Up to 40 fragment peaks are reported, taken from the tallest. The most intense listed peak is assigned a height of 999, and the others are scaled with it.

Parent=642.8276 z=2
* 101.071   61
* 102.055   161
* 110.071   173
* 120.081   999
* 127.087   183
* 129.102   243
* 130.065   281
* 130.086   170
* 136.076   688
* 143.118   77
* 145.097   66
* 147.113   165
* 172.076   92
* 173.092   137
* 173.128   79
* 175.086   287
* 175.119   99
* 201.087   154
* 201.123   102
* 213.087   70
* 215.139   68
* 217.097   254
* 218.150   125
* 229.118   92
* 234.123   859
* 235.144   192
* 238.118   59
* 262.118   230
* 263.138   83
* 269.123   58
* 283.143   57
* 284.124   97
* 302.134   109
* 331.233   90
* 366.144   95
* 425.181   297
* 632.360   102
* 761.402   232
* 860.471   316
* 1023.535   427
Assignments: imm E = 102.055, imm F = 120.081, y1-H2O = 129.102, y1-NH3 = 130.086, imm Y = 136.076, internal-TA-CO = 145.097, y1 = 147.113, internal-TA = 173.092, internal-AE = 201.087, y2-NH3 = 201.123, y2 = 218.150, internal-VE = 229.118, a2 = 234.123, internal-YV-CO = 235.144, b2 = 262.118, internal-YV = 263.138, internal-ETA-H2O = 284.124, internal-ETA = 302.134, y3 = 331.233, b3 = 425.181, y6 = 632.360, y7 = 761.402, y8 = 860.471, y9 = 1023.535
ID: NFYVETAELAK [high, 99%]
Mods: none
Theoretical neutral mass: 1283.6398 Da
Mass error: +0.7 ppm
Matched intensity: 75%
Cleavages seen: 7 of 10
Precursor neutral mass: 1283.641 Da
Order taken from the database: N1-F2, T6-E8

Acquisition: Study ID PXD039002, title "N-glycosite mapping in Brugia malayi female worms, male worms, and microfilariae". In terms of species, the sample is from Brugia malayi. The sample: material: microfilariae; time: microfilariae; treatment: PNGase F deglycosylation in 18O water; extract: total tryptic peptides (no enrichment). Proteins were digested with trypsin. Fragmentation by HCD; spectra measured on Q Exactive.